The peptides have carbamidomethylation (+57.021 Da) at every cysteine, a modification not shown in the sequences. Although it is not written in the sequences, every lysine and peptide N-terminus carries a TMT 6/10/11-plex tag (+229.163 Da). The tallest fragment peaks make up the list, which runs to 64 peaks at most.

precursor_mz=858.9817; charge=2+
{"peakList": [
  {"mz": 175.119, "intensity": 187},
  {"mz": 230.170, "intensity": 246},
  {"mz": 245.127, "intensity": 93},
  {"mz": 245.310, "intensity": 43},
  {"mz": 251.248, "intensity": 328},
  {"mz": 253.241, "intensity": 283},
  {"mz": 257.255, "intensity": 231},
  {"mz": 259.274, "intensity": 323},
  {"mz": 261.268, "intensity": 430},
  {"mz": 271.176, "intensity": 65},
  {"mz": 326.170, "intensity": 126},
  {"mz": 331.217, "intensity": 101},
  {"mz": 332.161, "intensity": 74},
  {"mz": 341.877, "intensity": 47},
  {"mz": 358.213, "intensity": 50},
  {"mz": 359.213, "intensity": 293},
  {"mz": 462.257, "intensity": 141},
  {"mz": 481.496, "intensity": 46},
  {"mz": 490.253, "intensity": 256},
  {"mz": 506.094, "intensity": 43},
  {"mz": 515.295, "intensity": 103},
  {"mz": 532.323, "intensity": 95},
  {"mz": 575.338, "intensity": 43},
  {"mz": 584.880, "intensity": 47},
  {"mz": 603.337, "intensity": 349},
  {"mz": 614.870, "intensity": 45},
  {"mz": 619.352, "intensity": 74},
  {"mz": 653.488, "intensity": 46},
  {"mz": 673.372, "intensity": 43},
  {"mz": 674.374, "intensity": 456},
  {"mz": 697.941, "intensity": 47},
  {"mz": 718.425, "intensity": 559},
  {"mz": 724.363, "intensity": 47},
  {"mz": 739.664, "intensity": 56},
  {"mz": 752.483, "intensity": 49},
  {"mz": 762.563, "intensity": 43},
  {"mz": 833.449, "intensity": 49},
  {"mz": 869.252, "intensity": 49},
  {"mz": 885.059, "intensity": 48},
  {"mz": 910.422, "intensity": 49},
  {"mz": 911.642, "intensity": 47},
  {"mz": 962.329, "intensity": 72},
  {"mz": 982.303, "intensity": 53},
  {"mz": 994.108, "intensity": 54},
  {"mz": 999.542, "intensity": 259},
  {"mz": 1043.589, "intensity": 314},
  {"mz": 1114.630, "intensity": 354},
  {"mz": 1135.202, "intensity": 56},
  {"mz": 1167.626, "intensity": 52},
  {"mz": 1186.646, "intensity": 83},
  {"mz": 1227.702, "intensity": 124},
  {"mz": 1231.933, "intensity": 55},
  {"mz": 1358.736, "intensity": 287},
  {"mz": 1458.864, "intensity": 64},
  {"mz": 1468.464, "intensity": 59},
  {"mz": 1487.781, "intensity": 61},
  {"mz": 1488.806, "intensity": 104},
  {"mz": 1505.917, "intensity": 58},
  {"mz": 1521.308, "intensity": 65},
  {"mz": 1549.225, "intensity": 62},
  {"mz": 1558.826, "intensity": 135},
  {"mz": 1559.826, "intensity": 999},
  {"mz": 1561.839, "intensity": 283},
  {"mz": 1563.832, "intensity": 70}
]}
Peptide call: EMLAPLDVSPFIR, probability 0.99
Mods: only the fixed ones
Chemical formula: C76[13C]4H130N17[15N]O21S
Monoisotopic mass: 1715.9483 Da
Explained intensity: 50%
Bonds covered: 9 of 12
Protein's organism: Mytilus galloprovincialis
Order taken from the database: P5-L6, P10-I12
Peak annotations: 175.119 = y1 | 532.323 = y4 | 619.352 = y5 | 718.425 = y6 | 833.449 = y7 | 1043.589 = y9 | 1114.630 = y10 | 1227.702 = y11 | 1358.736 = y12 | 359.213 = b1 | 490.253 = b2 | 603.337 = b3 | 674.374 = b4 | 999.542 = b7 | 271.176 = y2-NH3 | 515.295 = y4-NH3 | 1167.626 = b9-H2O | 331.217 = a1 | 462.257 = a2 | 575.338 = a3 | 245.127 = int(PF) | 326.170 = int(PLD) | 332.161 = int(SPF) | 358.213 = int(PFI) | 230.170 = tag ion

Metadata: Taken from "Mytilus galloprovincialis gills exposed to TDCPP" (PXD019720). The analysed material came from Mytilus galloprovincialis. Sample details: run type: fraction series; material: gills; mixed conditions: control, solvent control (acetone) and TDCPP 10 µg/L at 7 and 28 days; extract: high pH reversed-phase peptide fraction; fraction: fraction 6. The digest was prepared with trypsin. MS instrument: LTQ Orbitrap Elite.